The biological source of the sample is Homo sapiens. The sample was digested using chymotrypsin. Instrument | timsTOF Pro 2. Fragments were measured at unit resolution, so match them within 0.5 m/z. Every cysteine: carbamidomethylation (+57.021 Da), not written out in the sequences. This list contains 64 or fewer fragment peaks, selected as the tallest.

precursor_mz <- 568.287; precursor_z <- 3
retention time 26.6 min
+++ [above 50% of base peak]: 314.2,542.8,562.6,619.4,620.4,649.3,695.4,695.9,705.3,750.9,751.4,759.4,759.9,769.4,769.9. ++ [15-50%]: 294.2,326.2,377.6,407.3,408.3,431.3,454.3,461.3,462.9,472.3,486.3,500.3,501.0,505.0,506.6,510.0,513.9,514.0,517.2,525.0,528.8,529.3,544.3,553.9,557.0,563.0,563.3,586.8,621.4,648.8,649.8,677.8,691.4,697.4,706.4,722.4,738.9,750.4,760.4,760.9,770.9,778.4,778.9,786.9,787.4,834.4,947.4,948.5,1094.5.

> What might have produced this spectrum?
* GKQFEDELHPDLKF | 99%

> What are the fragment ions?
294.2 y2; 314.2 b3; 407.3 y3; 461.3 b4; 542.8 b9^2; 562.6 precursor-H2O^3; 619.4 y5; 648.8 b11^2; 695.4 y11^2; 705.3 b6 or b12^2; 759.4 y12^2; 769.4 b13^2; 834.4 b7; 947.4 b8; 948.5 b8 M+1

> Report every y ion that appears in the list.
y2, y3, y5, y11 and y12.

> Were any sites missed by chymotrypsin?
It contains 3, located after F4, L8 and L12.